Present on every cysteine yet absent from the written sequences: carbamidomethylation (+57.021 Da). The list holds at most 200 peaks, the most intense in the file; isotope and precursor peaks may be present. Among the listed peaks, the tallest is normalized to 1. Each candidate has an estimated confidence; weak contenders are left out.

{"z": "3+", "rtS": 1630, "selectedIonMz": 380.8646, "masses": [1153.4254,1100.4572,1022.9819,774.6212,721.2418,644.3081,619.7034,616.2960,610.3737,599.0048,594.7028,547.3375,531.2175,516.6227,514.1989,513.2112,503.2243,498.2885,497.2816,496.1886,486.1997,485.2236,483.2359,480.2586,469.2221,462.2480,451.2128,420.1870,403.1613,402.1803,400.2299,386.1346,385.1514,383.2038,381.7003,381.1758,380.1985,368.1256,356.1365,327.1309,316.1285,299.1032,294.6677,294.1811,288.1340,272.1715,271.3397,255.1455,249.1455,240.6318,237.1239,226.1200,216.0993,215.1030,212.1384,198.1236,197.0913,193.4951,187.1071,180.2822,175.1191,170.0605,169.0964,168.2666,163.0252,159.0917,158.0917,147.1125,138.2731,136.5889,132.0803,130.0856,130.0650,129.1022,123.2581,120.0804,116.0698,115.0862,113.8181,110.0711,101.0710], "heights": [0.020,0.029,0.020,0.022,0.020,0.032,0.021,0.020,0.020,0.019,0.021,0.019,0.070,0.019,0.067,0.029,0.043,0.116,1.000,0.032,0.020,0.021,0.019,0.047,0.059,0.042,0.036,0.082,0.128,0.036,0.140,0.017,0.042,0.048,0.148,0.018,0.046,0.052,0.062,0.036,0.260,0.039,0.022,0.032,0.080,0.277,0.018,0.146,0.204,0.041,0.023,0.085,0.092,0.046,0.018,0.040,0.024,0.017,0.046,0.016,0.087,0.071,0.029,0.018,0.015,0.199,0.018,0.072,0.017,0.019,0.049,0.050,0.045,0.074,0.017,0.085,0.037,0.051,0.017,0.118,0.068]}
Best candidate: WESQLPQPR
Conf.: 0.99
Formula: C51H77N15O15 | Monoisotopic mass: 1139.5724 Da | Precursor error: -0.3 ppm | Bond coverage: 7 of 8 | Source protein: Thyroglobulin (TG, P01266) | Position in protein: 1271-1279 | Taxon: Homo sapiens | Measured neutral mass: 1139.572 Da
Annotation:
  175.1191 y1
  272.1715 y2
  136.5889 y2++
  400.2299 y3
  497.2816 y4
  249.1455 y4++
  610.3737 y5
  316.1285 b2
  403.1613 b3
  531.2175 b4
  644.3081 b5
  158.0917 y1-NH3
  255.1455 y2-NH3
  383.2038 y3-NH3
  480.2586 y4-NH3
  240.6318 y4-NH3++
  385.1514 b3-H2O
  513.2112 b4-H2O
  514.1989 b4-NH3
  288.1340 a2
  503.2243 a4
  198.1236 int PQ-CO
  216.0993 int SQ
  226.1200 int PQ
  101.0710 imm(Q)
  159.0917 imm(W)
  498.2885 y4 M+1

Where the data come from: Sampled organism(s): Homo sapiens. Digest: trypsin. Fragmentation = HCD.